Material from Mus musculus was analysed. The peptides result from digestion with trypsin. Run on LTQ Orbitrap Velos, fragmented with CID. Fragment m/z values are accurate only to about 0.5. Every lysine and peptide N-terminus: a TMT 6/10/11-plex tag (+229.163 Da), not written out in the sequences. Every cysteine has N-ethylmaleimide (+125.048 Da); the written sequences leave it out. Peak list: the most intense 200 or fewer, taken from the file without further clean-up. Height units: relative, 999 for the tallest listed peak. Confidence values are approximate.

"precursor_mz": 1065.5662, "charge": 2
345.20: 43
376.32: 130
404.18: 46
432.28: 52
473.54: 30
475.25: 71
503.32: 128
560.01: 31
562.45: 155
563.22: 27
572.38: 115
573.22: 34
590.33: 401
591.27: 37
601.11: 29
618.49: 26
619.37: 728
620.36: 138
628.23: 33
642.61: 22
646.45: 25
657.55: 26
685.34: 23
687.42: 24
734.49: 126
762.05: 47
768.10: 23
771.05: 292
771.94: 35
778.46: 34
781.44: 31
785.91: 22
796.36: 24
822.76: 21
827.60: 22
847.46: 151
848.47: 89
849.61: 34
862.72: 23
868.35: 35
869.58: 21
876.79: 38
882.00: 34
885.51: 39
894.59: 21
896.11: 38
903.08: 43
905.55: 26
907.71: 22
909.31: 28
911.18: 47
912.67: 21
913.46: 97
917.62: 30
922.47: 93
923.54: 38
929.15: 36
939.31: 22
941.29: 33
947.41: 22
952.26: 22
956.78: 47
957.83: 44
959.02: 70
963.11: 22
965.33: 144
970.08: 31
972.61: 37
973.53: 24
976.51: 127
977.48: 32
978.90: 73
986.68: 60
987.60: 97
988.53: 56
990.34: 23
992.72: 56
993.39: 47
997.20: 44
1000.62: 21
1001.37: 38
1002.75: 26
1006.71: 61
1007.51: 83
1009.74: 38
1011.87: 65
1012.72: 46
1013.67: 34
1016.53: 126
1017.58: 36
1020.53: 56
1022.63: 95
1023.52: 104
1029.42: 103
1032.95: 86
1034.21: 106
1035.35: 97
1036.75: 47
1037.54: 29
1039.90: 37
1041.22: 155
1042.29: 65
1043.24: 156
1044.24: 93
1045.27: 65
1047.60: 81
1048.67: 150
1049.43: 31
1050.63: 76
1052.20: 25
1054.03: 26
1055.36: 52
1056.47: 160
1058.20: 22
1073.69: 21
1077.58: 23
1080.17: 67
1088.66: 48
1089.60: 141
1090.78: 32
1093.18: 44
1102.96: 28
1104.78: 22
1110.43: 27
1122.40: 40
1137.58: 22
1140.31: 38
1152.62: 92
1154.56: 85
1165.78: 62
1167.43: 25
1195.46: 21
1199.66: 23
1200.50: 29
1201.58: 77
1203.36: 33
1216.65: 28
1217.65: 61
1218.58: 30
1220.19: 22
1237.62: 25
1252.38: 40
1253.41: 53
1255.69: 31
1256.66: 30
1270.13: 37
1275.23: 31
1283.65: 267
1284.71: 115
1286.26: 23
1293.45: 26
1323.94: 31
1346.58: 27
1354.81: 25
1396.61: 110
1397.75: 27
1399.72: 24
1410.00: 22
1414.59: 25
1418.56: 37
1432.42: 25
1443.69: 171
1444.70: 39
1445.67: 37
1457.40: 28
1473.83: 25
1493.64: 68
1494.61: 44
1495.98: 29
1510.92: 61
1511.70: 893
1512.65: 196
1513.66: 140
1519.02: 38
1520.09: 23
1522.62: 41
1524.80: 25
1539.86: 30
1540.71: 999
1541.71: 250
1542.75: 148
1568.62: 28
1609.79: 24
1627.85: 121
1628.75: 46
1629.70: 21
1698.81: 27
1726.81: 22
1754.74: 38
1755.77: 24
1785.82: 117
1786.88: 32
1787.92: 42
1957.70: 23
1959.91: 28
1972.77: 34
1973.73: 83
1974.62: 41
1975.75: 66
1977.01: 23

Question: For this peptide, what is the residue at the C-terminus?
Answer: K = lysine.

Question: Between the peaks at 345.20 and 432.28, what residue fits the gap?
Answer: A difference of 87.08 is observed; it matches serine (S), residue mass 87.03.

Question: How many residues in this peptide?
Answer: The peptide is 15 residues long.

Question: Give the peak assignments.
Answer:
ion	m/z
y1+ +K	376.32
y2+ +W	562.45
y3+ +G	619.37
y4+ +D	734.49
y5+ +L	847.46
y6+ +E	976.51
y7+ +L	1089.60
y8+ +Q	1217.65
y10+ +PE	1443.69
y11+ +P	1540.71
y11++	771.05
y12+ +S	1627.85
y13+ +A	1698.81
y14+ +S	1785.82
b1+ +D	345.20
b2+ +S	432.28
b3+ +A	503.32
b4+ +S	590.33
b5+ +P	687.42
b7+ +PE	913.46
b9+ +QL	1154.56
b10+ +E	1283.65
b11+ +L	1396.61
b12+ +D	1511.70
b14+ +GW	1754.74
y8-H2O+	1199.66
y12-H2O+	1609.79
b4-H2O+	572.38
b8-H2O+	1023.52
b9-NH3+	1137.58
a2+	404.18
a3+	475.25
precursor-H2O++	1056.47
b4-H2O+ 13C	573.22
b4+ 13C	591.27
y3+ 13C	620.36
y5+ 13C	848.47
y6+ 13C	977.48
y7+ 13C	1090.78
y8+ 13C	1218.58
b10+ 13C	1284.71
b11+ 13C	1397.75
y10+ 13C	1444.70
b12+ 13C	1512.65
y11+ 13C	1541.71
y12+ 13C	1628.75
b14+ 13C	1755.77
y14+ 13C	1786.88

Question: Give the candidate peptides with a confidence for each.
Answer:
1. DSASPPEQLELDGWK (confident)